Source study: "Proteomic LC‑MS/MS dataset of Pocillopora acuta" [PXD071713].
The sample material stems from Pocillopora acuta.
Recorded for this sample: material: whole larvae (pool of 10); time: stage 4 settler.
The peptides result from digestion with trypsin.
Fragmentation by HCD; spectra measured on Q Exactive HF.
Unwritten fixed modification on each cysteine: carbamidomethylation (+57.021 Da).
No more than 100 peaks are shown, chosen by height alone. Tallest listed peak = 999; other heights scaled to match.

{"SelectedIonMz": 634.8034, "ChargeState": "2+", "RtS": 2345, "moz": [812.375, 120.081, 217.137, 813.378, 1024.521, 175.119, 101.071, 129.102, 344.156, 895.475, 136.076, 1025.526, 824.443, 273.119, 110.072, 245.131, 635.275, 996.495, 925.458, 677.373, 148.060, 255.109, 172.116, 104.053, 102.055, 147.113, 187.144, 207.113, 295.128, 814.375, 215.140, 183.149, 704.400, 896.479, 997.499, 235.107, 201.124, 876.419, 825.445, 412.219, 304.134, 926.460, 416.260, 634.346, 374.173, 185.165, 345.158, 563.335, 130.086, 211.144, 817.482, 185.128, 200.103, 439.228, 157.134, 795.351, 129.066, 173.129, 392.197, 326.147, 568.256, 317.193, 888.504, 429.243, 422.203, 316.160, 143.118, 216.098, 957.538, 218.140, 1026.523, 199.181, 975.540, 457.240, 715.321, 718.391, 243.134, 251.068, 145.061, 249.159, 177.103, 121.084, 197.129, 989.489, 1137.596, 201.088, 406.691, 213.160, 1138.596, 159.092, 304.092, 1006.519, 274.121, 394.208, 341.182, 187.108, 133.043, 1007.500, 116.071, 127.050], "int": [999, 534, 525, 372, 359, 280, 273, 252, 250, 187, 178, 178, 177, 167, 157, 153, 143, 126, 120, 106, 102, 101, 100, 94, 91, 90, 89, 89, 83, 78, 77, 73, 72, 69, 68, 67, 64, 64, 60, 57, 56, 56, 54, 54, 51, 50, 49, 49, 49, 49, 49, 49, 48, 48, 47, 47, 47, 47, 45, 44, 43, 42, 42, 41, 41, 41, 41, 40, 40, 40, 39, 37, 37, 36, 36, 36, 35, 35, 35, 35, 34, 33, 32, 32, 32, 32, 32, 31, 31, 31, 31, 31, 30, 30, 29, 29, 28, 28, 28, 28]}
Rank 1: GSQALPFFMDR (prob. 90%)
Mods: none; Calculated mass: 1267.6019 Da; Mass error: -7.6 ppm; Explained intensity: 43%; Bond coverage: 7 of 10; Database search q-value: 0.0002
Assigned peaks: 175.12 -> y1; 568.26 -> y4; 715.32 -> y5; 812.38 -> y6; 406.69 -> y6^2+; 925.46 -> y7; 996.50 -> y8; 145.06 -> b2; 273.12 -> b3; 344.16 -> b4; 457.24 -> b5; 795.35 -> y6-17; 127.05 -> b2-18; 255.11 -> b3-18; 326.15 -> b4-18; 439.23 -> b5-18; 316.16 -> a4; 429.24 -> a5; 392.20 -> PFF internal; 101.07 -> immonium Q; 104.05 -> immonium M; 120.08 -> immonium F; 121.08 -> immonium F iso1; 274.12 -> b3 iso1; 345.16 -> b4 iso1; 813.38 -> y6 iso1; 814.38 -> y6 iso2; 926.46 -> y7 iso1; 997.50 -> y8 iso1